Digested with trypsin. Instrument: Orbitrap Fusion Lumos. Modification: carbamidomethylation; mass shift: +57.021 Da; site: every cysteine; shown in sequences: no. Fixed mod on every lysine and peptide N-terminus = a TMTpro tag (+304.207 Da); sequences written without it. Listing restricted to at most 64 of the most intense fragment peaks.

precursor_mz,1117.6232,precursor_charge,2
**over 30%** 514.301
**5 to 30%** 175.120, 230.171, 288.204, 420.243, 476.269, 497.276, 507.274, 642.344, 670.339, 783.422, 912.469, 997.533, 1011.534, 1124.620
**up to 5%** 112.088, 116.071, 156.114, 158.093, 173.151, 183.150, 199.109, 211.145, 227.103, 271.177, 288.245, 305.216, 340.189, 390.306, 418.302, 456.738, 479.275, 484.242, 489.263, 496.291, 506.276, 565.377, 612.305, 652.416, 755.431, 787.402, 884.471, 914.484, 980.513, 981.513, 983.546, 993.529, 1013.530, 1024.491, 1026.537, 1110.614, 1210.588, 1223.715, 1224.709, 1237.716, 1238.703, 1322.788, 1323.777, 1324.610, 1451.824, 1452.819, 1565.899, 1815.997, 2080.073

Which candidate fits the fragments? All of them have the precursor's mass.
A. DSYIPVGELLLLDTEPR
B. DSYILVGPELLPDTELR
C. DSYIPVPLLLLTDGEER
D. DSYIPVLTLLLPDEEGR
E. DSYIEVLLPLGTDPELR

Selected: E, DSYIEVLLPLGTDPELR. Matching b and y ions: 6 for A, 7 for B, 6 for C, 6 for D and 17 for E.

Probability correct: 0.99
Ions assigned: 112.09 (R-NH3 immonium), 158.09 (y1-NH3), 175.12 (y1), 183.15 (LP-CO internal), 199.11 (PE-CO internal), 211.15 (LP internal), 227.10 (PE internal), 271.18 (y2-NH3), 288.20 (y2), 305.22 (tag ion), 340.19 (PEL internal), 420.24 (b1), 479.28 (a2), 484.24 (PLGTD internal), 489.26 (b2-H2O), 496.29 (y4-H2O), 497.28 (y4-NH3), 507.27 (b2), 514.30 (y4), 612.31 (y5-NH3), 642.34 (a3), 670.34 (b3), 755.43 (a4), 783.42 (b4), 787.40 (y7), 884.47 (a5), 912.47 (b5), 980.51 (y9-NH3), 981.51 (y9-NH3 isotope), 983.55 (a6), 993.53 (b6-H2O), 997.53 (y9), 1011.53 (b6), 1110.61 (y10), 1124.62 (b7), 1223.72 (y11), 1237.72 (b8), 1322.79 (y12), 1451.82 (y13)